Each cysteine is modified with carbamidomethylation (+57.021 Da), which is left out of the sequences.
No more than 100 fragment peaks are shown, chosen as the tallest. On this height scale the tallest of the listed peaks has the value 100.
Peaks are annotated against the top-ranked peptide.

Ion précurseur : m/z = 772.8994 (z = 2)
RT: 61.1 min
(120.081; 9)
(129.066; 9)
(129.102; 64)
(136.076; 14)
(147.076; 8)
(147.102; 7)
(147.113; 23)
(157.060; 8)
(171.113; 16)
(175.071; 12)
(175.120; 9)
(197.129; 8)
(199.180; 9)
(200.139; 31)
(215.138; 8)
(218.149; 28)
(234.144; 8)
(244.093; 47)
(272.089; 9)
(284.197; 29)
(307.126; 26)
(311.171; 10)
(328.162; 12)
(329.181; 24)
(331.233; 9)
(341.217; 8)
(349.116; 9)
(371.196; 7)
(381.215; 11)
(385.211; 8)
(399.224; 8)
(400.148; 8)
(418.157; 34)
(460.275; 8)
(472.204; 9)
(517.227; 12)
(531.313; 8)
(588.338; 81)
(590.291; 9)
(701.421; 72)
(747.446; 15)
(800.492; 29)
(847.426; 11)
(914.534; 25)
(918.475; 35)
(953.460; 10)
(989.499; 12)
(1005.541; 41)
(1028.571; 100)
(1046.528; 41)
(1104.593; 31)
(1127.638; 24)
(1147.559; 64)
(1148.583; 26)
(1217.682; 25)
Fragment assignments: 129.066 is internal GA, 129.102 is y1-H2O, 147.076 is a2, 147.113 is y1, 157.060 is b2-H2O, 171.113 is internal IG, 175.071 is b2, 218.149 is y2, 244.093 is internal DQ, 272.089 is b3-H2O, 328.162 is internal VNN, 331.233 is y3, 341.217 is internal VIGA, 400.148 is b4-H2O, 418.157 is b4, 460.275 is y4, 517.227 is b5, 531.313 is y5, 588.338 is y6, 701.421 is y7, 800.492 is y8, 914.534 is y9, 1028.571 is y10, 1127.638 is y11
Matches:
1. SSDQVNNVIGAELAK (0.99)
Formula: C64H109N19O25 | Precursor error: +0.0 ppm | Matched intensity: 54% | Cleavages seen: 12 of 14 | From protein: Calcium-transporting ATPase (LOC101262099, A0A3Q7G0L9) | Protein positions: 84-98 | Species: Solanum lycopersicum | Observed mass: 1543.784 Da | Order not shown by the fragments: D3-Q4
Probable second peptide in the scan: AKEIVSGNPVAVFSK/2 at m/z 773.43, with 200.139 is b2, 234.144 is y2, 329.181 is b3, 381.215 is y3, 1005.541 is y10, 1217.682 is y12

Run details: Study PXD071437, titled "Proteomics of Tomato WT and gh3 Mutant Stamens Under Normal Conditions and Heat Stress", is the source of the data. Sample source (organism): Solanum lycopersicum. Sample details: strain: Micro-Tom; material: stamens from 10 mm floral buds. The proteins were cleaved with trypsin. MS instrument: Q Exactive.